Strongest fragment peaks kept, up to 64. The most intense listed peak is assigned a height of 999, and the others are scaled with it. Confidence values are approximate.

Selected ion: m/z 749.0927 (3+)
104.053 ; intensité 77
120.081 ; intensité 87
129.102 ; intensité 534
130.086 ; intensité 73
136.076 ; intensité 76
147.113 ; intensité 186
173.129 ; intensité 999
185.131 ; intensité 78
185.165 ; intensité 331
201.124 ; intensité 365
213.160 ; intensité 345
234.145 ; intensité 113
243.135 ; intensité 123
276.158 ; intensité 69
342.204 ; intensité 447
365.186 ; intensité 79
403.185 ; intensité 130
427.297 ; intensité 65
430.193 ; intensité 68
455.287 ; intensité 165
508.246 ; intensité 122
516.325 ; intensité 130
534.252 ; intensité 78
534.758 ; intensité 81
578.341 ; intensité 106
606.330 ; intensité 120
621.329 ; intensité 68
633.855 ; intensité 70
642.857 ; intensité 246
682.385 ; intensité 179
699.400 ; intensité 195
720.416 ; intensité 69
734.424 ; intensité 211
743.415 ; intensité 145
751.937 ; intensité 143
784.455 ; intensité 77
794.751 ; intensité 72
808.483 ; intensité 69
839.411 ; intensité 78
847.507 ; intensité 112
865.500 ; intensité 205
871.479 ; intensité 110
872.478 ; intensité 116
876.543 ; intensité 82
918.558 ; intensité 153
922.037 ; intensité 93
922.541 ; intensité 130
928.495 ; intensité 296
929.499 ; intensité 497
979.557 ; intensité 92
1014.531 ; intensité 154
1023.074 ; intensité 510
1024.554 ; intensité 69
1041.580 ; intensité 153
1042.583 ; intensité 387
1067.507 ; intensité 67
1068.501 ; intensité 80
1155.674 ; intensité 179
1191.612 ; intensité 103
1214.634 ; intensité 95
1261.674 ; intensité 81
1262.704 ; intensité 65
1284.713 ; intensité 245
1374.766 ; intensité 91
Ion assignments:
147.113 y1
234.145 y2
365.186 y3
606.330 y5
734.424 y6
847.507 y7
918.558 y8
516.325 y9²⁺
1261.674 y11
1374.766 y12
751.937 y13²⁺
808.483 y14²⁺
865.500 y15²⁺
922.037 y16²⁺
979.557 y17²⁺
1023.074 y18²⁺
682.385 y18³⁺
201.124 b2
403.185 b4
1214.634 b11
129.102 y1-H2O
130.086 y1-NH3
173.129 a2
743.415 precursor-NH3³⁺
185.131 internal IA
430.193 internal SDIN
104.053 immonium M
922.541 y16²⁺+i
Suggested sequence: SLSDINLKIDDIALKQIMSK
Probability correct: 0.99
Modified residues: none | Chemical formula: C98H173N25O32S | Theoretical neutral mass: 2244.2399 Da | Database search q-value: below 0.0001 | Source protein: O-phosphoserine--tRNA(Cys) ligase (sepS, Q6LZE1) | Protein positions: 499-518
Probable co-eluting peptide: VLEIIGHLITMEK [z=2] - b2 213.160, y2 276.158, b3 342.204, b4 455.287, y4 508.246, y5 621.329, y7 871.479, y8 928.495, y9 1041.580

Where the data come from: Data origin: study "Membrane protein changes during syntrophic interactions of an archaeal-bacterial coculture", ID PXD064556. The study's record names Nitratidesulfovibrio vulgaris str. Hildenborough and Methanococcus maripaludis S2. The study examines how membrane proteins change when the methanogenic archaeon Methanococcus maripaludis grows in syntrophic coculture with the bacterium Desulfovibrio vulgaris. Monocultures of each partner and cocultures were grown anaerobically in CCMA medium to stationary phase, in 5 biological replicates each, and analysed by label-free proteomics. Conditions of this sample: treatment: monoculture; material: whole cells; medium: CCMA medium, anaerobic, 37 °C; time: stationary phase. Proteolysis was carried out with trypsin. Note that the data were acquired on Orbitrap Exploris 480 with HCD fragmentation.